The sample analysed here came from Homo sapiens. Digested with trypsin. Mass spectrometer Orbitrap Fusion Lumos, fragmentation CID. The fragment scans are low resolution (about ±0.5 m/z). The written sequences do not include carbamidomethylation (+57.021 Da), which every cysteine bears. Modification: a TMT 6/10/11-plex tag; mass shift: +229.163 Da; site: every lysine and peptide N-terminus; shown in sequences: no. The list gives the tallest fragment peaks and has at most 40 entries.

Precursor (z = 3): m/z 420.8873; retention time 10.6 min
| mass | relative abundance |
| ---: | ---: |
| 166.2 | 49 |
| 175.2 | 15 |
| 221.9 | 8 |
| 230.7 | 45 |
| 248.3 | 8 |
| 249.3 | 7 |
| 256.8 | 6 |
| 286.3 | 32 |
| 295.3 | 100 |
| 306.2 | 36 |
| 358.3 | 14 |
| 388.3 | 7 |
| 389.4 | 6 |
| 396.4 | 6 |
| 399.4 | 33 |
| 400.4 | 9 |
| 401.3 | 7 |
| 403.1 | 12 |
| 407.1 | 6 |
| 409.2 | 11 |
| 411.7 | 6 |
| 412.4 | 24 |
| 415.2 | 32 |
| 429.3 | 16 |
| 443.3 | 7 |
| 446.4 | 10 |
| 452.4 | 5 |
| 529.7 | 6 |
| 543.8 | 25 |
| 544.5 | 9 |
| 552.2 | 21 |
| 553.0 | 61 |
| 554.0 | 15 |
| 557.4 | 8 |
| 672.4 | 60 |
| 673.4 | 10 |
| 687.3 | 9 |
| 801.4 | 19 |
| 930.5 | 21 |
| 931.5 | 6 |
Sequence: QAQDEERR
Chance of being right: 0.99
Elemental formula: C47[13C]4H86N17[15N]O19; Theoretical neutral mass: 1259.6421 Da; Explained intensity: 62%; Cleavages seen: 7 of 7; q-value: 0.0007; From protein: Arf-GAP with SH3 domain, ANK repeat and PH domain-containing protein 2 (ASAP2, O43150); Residues: 257-264; Residues the ladder does not order: none
Assignments: [(166.2, "y2^2"), (175.2, "y1"), (230.7, "y3^2"), (286.3, "y4-H2O^2"), (295.3, "y4^2"), (358.3, "b1"), (412.4, "b2-NH3"), (415.2, "prec-H2O^3"), (429.3, "b2"), (452.4, "y7^2"), (543.8, "b7^2"), (557.4, "b3"), (672.4, "b4"), (673.4, "b4 iso1"), (687.3, "y5-NH3"), (801.4, "b5"), (930.5, "b6"), (931.5, "b6 iso1")]